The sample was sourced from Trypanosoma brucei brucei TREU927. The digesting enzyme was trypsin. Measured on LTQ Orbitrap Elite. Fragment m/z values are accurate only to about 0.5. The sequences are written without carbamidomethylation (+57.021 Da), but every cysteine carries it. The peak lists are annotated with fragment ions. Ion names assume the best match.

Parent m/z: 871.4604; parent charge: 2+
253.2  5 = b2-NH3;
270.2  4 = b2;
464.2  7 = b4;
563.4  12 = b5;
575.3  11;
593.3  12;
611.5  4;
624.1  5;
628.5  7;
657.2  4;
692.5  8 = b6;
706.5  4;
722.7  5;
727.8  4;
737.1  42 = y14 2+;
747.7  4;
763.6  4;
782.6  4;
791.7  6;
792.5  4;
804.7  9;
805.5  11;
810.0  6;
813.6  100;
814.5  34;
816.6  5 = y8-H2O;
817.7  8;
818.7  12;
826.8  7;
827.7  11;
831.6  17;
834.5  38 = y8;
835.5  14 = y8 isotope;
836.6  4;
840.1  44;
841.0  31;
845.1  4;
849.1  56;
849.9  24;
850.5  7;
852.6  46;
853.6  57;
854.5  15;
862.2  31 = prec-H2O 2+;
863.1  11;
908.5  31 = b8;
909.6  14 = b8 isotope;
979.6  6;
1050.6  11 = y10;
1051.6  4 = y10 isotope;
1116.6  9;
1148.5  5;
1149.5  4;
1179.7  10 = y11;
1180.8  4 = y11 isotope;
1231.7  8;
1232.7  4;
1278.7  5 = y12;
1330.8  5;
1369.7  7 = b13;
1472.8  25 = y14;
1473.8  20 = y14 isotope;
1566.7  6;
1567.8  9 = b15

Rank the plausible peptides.
LRPPVETDSGSTEVVR
Confidence: secure